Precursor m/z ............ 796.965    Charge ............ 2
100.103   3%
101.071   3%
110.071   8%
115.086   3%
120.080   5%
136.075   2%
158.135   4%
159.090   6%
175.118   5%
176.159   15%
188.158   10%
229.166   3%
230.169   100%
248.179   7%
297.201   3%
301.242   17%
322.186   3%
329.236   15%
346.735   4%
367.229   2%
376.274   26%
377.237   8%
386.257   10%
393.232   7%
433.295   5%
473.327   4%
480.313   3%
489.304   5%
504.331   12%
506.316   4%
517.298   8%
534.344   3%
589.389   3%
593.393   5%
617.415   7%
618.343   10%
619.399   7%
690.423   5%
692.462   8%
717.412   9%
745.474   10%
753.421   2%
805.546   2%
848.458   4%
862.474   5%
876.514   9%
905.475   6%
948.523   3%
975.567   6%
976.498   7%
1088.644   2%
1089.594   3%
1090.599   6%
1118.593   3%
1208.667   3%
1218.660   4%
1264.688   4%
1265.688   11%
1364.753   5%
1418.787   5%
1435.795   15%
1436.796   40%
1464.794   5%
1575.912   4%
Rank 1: (+229.16)-VGMTVMGAIQK(+229.16)
Confidence: confident
PTMs: a TMT 6/10/11-plex tag on the N-terminus and a TMT 6/10/11-plex tag on K11
Theoretical neutral mass: 1591.9196 Da
Intensity explained: 49%
Backbone bonds with an ion: 10 of 10
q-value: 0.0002
Protein match: Reticulon-like protein (NEMVEDRAFT_v1g139520, A7SZV0)
Location: 54-64
Protein's organism: Nematostella vectensis
Measured neutral mass: 1591.915 Da
Order not fixed by the main ion series: none
What each peak is: immonium Q = 101.071, intact tag = 230.169, a1 = 301.242, b1 = 329.236, y1 = 376.274, b2 = 386.257, a3 = 489.304, y2 = 504.331, b3 = 517.298, y3 = 617.415, b4 = 618.343, b5 = 717.412, y5 = 745.474, b6 = 848.458, y6 = 876.514, b7 = 905.475, b9 = 1089.594, y10 = 1264.688

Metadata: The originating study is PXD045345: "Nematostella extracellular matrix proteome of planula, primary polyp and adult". The sample analysed here came from Nematostella vectensis. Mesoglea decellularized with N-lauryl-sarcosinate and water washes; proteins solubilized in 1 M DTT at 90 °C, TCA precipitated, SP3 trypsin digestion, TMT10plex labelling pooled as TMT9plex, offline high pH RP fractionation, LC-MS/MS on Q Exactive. Sample conditions: material: decellularized mesoglea (extracellular matrix). Cleavage enzyme: trypsin. The measurements were made on Q Exactive.